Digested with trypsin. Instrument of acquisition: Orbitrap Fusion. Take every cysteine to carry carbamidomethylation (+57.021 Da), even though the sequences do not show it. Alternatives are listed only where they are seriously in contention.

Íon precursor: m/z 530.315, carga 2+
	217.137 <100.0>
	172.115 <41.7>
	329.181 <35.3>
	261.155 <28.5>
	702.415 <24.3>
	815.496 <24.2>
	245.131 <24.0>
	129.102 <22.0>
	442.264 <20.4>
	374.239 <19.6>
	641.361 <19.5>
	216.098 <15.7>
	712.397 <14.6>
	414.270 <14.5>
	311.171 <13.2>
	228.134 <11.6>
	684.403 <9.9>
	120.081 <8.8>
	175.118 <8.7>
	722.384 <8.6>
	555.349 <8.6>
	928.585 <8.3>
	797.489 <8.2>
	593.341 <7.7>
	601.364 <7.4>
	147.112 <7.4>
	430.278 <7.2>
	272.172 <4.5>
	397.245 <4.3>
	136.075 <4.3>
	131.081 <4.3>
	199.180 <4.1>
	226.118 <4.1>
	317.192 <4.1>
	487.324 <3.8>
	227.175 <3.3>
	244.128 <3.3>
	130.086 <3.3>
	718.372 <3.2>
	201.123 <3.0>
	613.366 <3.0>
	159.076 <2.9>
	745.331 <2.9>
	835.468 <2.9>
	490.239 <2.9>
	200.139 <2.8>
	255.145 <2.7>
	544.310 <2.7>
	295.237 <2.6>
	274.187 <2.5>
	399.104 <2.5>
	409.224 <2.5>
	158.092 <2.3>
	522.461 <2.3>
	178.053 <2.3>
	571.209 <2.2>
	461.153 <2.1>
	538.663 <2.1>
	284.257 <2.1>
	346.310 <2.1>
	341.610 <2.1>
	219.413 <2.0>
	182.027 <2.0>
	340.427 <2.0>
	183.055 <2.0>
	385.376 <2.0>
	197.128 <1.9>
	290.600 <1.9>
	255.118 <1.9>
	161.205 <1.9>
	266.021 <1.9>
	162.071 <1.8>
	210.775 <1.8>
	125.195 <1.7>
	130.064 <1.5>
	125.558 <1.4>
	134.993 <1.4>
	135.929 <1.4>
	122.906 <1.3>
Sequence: MLLTNIINK (0.99)
Elemental formula: C47H86N12O13S
Intensity explained: 61%
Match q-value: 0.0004
Observed mass: 1058.615 Da
Assignments:
147.112,y1
261.155,y2
374.239,y3
487.324,y4
601.364,y5
702.415,y6
815.496,y7
928.585,y8
245.131,b2
129.102,y1-18
130.086,y1-17
244.128,y2-17
684.403,y6-18
797.489,y7-18
217.137,a2
199.180,int(LL-28)
200.139,int(NI-28)
216.098,int(TN)
227.175,int(LL)
228.134,int(NI)
311.171,int(LTN-18)
329.181,int(LTN)
442.264,int(LLTN)